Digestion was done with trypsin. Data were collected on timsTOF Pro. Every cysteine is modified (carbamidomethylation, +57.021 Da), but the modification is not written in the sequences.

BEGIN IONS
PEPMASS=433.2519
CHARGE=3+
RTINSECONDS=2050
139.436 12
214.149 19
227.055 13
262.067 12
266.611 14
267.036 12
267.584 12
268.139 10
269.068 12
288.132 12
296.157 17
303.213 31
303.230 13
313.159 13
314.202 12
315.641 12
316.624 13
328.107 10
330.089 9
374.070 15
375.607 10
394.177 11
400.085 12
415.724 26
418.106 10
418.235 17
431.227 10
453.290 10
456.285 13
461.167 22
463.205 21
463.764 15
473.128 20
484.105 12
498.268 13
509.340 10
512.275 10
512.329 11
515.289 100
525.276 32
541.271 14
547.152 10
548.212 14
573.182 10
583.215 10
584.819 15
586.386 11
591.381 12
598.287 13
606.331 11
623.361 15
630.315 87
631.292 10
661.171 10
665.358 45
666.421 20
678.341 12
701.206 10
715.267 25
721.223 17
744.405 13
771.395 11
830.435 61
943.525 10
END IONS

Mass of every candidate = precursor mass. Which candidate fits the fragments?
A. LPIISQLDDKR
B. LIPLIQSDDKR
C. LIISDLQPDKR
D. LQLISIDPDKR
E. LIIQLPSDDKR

D fits best. b and y ions matched: 3 for A, 3 for B, 3 for C, 7 for D and 4 for E.

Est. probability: 99%
Assigned peaks:
ion	m/z
y4	515.289
y5	630.315
y7	830.435
y2	303.213
y7 2+	415.724
y3	418.235
y4-NH3	498.268
y8	943.525